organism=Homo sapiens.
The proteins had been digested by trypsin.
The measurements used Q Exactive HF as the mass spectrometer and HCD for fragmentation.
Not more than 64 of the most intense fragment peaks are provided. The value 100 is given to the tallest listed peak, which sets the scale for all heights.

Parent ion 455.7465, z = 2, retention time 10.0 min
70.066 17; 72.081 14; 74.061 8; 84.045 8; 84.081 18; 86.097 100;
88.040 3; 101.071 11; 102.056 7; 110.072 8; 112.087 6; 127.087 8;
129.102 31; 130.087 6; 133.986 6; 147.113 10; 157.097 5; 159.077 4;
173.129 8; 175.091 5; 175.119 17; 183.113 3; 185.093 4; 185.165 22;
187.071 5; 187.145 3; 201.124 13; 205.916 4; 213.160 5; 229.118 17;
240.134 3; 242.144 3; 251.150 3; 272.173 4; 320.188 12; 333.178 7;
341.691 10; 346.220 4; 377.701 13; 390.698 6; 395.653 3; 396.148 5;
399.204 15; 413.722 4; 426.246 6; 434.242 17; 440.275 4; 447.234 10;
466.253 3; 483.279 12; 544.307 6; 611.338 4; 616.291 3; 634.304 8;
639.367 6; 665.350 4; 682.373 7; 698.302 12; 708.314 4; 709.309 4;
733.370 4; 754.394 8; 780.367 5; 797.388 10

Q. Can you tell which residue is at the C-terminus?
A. R (arginine).

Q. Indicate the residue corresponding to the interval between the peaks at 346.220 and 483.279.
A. The observed gap, 137.059, agrees with the residue mass of histidine (H), 137.059.

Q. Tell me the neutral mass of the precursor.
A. 909.478 Da, where the mass equals 2 times (m/z − 1.00728).

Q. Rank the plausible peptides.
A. IDAQHK[Carbamyl]R
Match probability: 90%
Other candidates: none close

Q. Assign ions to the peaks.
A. y1 at 175.119 | y2 at 346.220 | y3 at 483.279 | y4 at 611.338 | y5 at 682.373 | y5²⁺ at 341.691 | y6²⁺ at 399.204 | b2 at 229.118 | y3-NH3 at 466.253 | y5-NH3 at 665.350 | y5-NH3²⁺ at 333.178 | y6-NH3 at 780.367 | a2 at 201.124 | precursor-NH3²⁺ at 447.234 | int(DA-CO) at 159.077 | int(DA) at 187.071 | imm Q-NH3 at 84.045 | imm L/I at 86.097 | imm D at 88.040 | imm Q at 101.071 | imm H at 110.072 | imm R-NH3 at 112.087

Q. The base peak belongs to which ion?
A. The signal at m/z 86.097 corresponds to imm L/I, namely the immonium ion of leucine or isoleucine.

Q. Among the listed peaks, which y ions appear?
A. y1, y2, y3, y4, y5 and y6.

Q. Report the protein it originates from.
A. Propionyl-CoA carboxylase beta chain, mitochondrial (PCCB, P05166), residues 55 to 61.